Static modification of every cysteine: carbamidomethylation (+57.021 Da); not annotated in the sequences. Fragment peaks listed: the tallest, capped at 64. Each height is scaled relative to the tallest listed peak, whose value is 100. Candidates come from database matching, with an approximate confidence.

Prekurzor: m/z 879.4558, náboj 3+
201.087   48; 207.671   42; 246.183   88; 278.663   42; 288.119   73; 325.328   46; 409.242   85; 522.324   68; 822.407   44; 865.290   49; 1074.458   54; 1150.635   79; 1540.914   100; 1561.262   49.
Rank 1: SAEEDGLTAEAIVSLSEEALVLYVK (90%)
Monoisotopic mass: 2635.3480 Da
Explained intensity: 57%
Bonds covered: 6 of 24
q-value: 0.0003
Stretches of unproven order: S1-E3, E4-A11, I12-L15, S16-V21, V24-K25
Peak identities: 246.183 (y2); 409.242 (y3); 1150.635 (y10); 288.119 (b3); 522.324 (y4); 1074.458 (b11); 201.087 (internal-AE)

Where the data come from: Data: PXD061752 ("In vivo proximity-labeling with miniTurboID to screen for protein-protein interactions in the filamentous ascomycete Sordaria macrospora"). Source organism: Sordaria macrospora. Conditions of this sample: material: mycelium, biotin affinity-enriched proteins; medium: Biomalt maize medium. Proteolysis was carried out with trypsin. Spectrometer: Q Exactive HF. Where isotope peaks gave a fragment's charge, it was converted to its singly charged m/z.